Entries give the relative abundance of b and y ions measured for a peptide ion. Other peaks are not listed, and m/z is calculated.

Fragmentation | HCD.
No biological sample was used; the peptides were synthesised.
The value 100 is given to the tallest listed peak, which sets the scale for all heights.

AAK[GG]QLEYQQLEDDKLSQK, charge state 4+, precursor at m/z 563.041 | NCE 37
- 1203.622 : 23 "y10"
- 1075.563 : 65 "y9"
- 962.479 : 100 "y8"
- 944.476 : 35 "b15(2+)"
- 833.436 : 89 "y7"
- 755.405 : 36 "b6"
- 718.409 : 55 "y6"
- 666.344 : 10 "y11(2+)"
- 626.362 : 37 "b5"
- 603.382 : 50 "y5"
- 538.285 : 41 "y9(2+)"
- 513.278 : 41 "b4"
- 481.743 : 24 "y8(2+)"
- 475.287 : 62 "y4"
- 417.222 : 19 "y7(2+)"
- 385.219 : 75 "b3"
- 362.203 : 99 "y3"
- 359.708 : 23 "y6(2+)"
- 275.171 : 18 "y2"
- 147.113 : 55 "y1"
- 143.081 : 41 "b2"

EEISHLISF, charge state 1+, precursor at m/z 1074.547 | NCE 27
- 909.468 : 23 "b8"
- 822.436 : 76 "b7"
- 709.352 : 100 "b6"
- 703.377 : 7 "y6"
- 616.345 : 9 "y5"
- 596.267 : 44 "b5"

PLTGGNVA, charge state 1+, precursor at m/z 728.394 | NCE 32
- 639.346 : 94 "b7"
- 540.278 : 100 "b6"
- 518.257 : 29 "y6"
- 426.235 : 30 "b5"
- 369.213 : 20 "b4"
- 312.192 : 65 "b3"
- 211.144 : 67 "b2"

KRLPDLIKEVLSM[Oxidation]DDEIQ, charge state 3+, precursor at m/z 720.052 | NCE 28
- 1305.825 : 1 "b11"
- 1006.540 : 83 "b17(2+)"
- 949.998 : 99 "b16(2+)"
- 885.477 : 19 "b15(2+)"
- 853.324 : 2 "y7"
- 836.535 : 4 "b7"
- 827.963 : 7 "b14(2+)"
- 770.450 : 5 "b13(2+)"
- 723.451 : 2 "b6"
- 696.932 : 6 "b12(2+)"
- 653.416 : 21 "b11(2+)"
- 610.367 : 5 "b5"
- 596.874 : 11 "b10(2+)"
- 547.340 : 3 "b9(2+)"
- 482.819 : 3 "b8(2+)"
- 418.771 : 1 "b7(2+)"
- 260.160 : 22 "y2"
- 147.076 : 100 "y1"

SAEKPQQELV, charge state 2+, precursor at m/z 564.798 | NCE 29
- 1011.511 : 15 "b9"
- 970.520 : 11 "y8"
- 898.427 : 100 "b8"
- 841.478 : 5 "y7"
- 769.384 : 27 "b7"
- 713.383 : 13 "y6"
- 641.325 : 14 "b6"
- 449.717 : 32 "b8(2+)"
- 385.196 : 20 "b7(2+)"
- 288.119 : 7 "b3"
- 231.170 : 31 "y2"
- 159.076 : 29 "b2"
- 118.086 : 11 "y1"

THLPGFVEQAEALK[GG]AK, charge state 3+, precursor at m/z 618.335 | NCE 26
- 1393.711 : 2 "b13"
- 1280.627 : 3 "b12"
- 1209.590 : 3 "b11"
- 1101.590 : 16 "y9"
- 1080.547 : 10 "b10"
- 1009.510 : 17 "b9"
- 972.547 : 29 "y8"
- 881.452 : 43 "b8"
- 853.947 : 2 "b15(2+)"
- 844.489 : 89 "y7"
- 818.428 : 5 "b14(2+)"
- 807.946 : 26 "y14(2+)"
- 773.452 : 98 "y6"
- 752.409 : 100 "b7"
- 751.404 : 48 "y13(2+)"
- 697.359 : 6 "b13(2+)"
- 653.341 : 82 "b6"
- 644.409 : 76 "y5"
- 640.817 : 12 "b12(2+)"
- 605.299 : 20 "b11(2+)"
- 600.833 : 2 "y10(2+)"
- 573.372 : 45 "y4"
- 551.299 : 11 "y9(2+)"
- 540.777 : 36 "b10(2+)"
- 506.272 : 12 "b5"
- 505.259 : 32 "b9(2+)"
- 486.777 : 9 "y8(2+)"
- 460.288 : 39 "y3"
- 441.229 : 34 "b8(2+)"
- 422.748 : 7 "y7(2+)"
- 387.229 : 4 "y6(2+)"
- 376.708 : 19 "b7(2+)"
- 352.198 : 50 "b3"
- 327.174 : 3 "b6(2+)"
- 239.114 : 33 "b2"
- 218.150 : 18 "y2"
- 147.113 : 9 "y1"

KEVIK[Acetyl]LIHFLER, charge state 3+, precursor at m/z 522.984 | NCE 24
- 1097.647 : 2 "y8"
- 927.541 : 6 "y7"
- 866.571 : 8 "b7"
- 814.457 : 6 "y6"
- 753.487 : 8 "b6"
- 719.924 : 100 "y11(2+)"
- 701.373 : 19 "y5"
- 696.916 : 6 "b11(2+)"
- 655.403 : 56 "y10(2+)"
- 640.403 : 5 "b5"
- 632.395 : 1 "b10(2+)"
- 605.869 : 19 "y9(2+)"
- 575.853 : 2 "b9(2+)"
- 564.314 : 19 "y4"
- 549.327 : 12 "y8(2+)"
- 502.319 : 13 "b8(2+)"
- 470.297 : 2 "b4"
- 464.274 : 2 "y7(2+)"
- 417.246 : 5 "y3"
- 407.732 : 4 "y6(2+)"
- 357.213 : 5 "b3"
- 351.190 : 16 "y5(2+)"
- 320.705 : 4 "b5(2+)"
- 258.145 : 2 "b2"
- 175.119 : 3 "y1"

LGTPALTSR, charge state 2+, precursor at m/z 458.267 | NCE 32
- 802.442 : 20 "y8"
- 745.420 : 5 "y7"
- 644.373 : 100 "y6"
- 547.320 : 53 "y5"
- 476.283 : 44 "y4"
- 373.214 : 4 "y7(2+)"
- 363.199 : 17 "y3"
- 322.690 : 69 "y6(2+)"
- 272.160 : 8 "b3"
- 262.151 : 4 "y2"
- 175.119 : 7 "y1"
- 171.113 : 20 "b2"